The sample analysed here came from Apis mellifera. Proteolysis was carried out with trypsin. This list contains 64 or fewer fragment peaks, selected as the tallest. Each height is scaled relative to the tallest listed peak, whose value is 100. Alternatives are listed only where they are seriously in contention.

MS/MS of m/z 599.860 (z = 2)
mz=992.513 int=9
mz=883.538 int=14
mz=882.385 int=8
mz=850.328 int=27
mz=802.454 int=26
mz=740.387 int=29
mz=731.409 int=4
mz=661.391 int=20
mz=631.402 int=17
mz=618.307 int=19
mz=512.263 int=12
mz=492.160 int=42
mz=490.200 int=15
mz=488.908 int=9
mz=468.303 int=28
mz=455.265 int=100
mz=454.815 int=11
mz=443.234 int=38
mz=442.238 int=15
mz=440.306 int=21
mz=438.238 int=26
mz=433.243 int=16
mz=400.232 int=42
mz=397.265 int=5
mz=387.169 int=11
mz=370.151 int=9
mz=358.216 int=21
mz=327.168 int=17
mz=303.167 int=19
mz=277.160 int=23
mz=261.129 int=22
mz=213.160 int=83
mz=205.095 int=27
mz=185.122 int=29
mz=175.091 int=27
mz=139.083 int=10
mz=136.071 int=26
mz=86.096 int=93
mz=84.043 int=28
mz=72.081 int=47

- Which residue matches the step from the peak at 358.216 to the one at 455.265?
  The separation is 97.049, consistent with proline (P) at residue mass 97.053.

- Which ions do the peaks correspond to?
  y3 +PNK 358.216 | y4 +P 455.265 | y5 +Y 618.307 | y6 +L 731.409 | y7 +A 802.454 | b2 +LV 213.160 | b5 +LAA 468.303 | y4-NH3 438.238 | V immonium 72.081 | L/I immonium 86.096

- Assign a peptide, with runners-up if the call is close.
  LVLAALYPPNK
Confidence: confident

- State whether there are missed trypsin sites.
  No, none.

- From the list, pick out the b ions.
  b2 and b5.

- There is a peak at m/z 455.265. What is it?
  Peak at m/z 455.265, assigned y4: the last 4 residues (PPNK), charge 1+.

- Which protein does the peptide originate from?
  Venom acid phosphatase Acph-1 (Q5BLY5), residues 104 to 114; the same sequence is also encoded elsewhere (other genes: 1).